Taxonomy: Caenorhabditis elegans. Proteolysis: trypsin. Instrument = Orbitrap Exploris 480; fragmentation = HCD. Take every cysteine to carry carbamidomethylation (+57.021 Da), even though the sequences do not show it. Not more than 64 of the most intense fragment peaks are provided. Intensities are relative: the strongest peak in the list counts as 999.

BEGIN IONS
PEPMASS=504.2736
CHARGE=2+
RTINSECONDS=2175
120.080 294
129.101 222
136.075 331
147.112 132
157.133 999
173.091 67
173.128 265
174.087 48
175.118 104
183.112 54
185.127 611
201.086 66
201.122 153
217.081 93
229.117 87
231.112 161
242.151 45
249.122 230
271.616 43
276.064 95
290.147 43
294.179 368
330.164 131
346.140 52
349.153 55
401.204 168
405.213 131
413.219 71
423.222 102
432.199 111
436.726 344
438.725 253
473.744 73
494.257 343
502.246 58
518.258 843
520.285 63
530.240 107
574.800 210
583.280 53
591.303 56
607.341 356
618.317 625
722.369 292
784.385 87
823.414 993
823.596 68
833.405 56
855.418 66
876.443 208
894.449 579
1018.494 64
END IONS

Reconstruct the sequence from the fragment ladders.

Precursor m/z = 504.2736, charge = 2+, neutral mass = 1006.533 Da.

Here is the y series, read from the C-terminus and starting from water plus a proton (19.018):
y1 147.112: +128.094 = K
y2 294.179: +147.067 = F
y3 423.222: +129.043 = E
y4 494.257: +71.035 = A
y5 607.341: +113.084 = L/I
y6 722.369: +115.028 = D
y7 823.414: +101.045 = T
y8 894.449: +71.035 = A
MH+ exceeds the last y ion by 113.09, corresponding to L/I

b series (read from the N-terminus; start 1.007, a proton):
b2 185.127: +184.120 = a gap, perhaps A + L/I
b4 401.204: +216.077 = a gap, perhaps D + T, or E + S

The peptide matched here is LATDIAEFK; its mass is calculated as 1006.534 Da. The ladders do not distinguish L from I.

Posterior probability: 0.99
Fragment ions: immonium F at 120.080, y1-H2O at 129.101, y1 at 147.112, a2 at 157.133, int(AT) at 173.091, b2 at 185.127, int(AE) at 201.086, int(DI-CO) at 201.122, int(TD) at 217.081, int(DI) at 229.117, y2 at 294.179, int(TDI) at 330.164, b4 at 401.204, y3-H2O at 405.213, y3 at 423.222, y8-H2O++ at 438.725, y4 at 494.257, y5 at 607.341, y6 at 722.369, y7 at 823.414, y8-H2O at 876.443, y8 at 894.449